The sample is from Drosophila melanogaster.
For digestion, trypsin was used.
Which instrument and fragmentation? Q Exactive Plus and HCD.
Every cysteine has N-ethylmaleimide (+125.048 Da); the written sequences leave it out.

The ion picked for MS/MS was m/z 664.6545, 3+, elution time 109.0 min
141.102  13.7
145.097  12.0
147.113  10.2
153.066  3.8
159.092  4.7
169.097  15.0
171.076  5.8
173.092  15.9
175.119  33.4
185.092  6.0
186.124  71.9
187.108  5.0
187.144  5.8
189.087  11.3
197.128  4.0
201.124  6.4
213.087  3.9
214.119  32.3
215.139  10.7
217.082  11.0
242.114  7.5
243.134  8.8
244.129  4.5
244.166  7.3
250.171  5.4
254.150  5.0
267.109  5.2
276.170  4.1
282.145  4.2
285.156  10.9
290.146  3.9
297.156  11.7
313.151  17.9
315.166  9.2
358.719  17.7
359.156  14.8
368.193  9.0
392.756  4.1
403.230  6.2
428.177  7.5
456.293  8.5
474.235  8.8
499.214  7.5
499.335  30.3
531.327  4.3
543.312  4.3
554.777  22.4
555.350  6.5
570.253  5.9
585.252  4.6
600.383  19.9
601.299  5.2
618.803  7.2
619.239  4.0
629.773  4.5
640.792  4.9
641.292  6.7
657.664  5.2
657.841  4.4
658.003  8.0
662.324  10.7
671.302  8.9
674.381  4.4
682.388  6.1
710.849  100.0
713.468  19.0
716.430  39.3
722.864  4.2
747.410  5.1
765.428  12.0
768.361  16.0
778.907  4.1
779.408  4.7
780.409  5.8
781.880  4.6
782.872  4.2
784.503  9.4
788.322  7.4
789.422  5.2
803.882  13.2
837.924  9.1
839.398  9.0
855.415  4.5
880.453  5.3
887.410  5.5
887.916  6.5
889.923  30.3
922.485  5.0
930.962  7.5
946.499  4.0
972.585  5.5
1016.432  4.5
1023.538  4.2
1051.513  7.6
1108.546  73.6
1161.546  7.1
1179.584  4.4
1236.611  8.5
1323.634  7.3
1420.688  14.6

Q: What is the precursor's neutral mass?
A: Neutral mass = 3 × (m/z − 1.00728) = 1990.942 Da.

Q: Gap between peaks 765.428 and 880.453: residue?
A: Here the gap is 115.025, a match for aspartate (D) with its residue mass of 115.027.

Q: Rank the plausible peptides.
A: NVTAADPSGAPMDAYKLDR
Estimated probability: 99%

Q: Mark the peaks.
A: 710.849 [y13 2+], 1108.546 [y9], 186.124 [a2], 175.119 [y1], 214.119 [b2], 889.923 [y17 2+], 554.777 [y9 2+], 313.151 [internal-PSGA], 768.361 [y14 2+], 173.092 [internal-TA], 169.097 [internal-AP], 359.156 [internal-TAAD], 1420.688 [y13], 141.102 [internal-AP-CO], 803.882 [y15 2+], 765.428 [y6], 145.097 [internal-TA-CO], 297.156 [b3-H2O], 662.324 [y12 2+], 315.166 [b3], 368.193 [b4-H2O], 839.398 [y16 2+], 1236.611 [y11], 242.114 [internal-PSG], 1323.634 [y12], 618.803 [y11 2+], 201.124 [internal-VT], 403.230 [y3], 185.092 [internal-PS], 880.453 [y7], 747.410 [y6-H2O], 244.129 [internal-TAA], 1179.584 [y10], 531.327 [y4], 213.087 [internal-DP], 290.146 [y2]

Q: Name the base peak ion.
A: The ion y13 2+ accounts for m/z 710.849: the last 13 residues (PSGAPMDAYKLDR), charge 2+.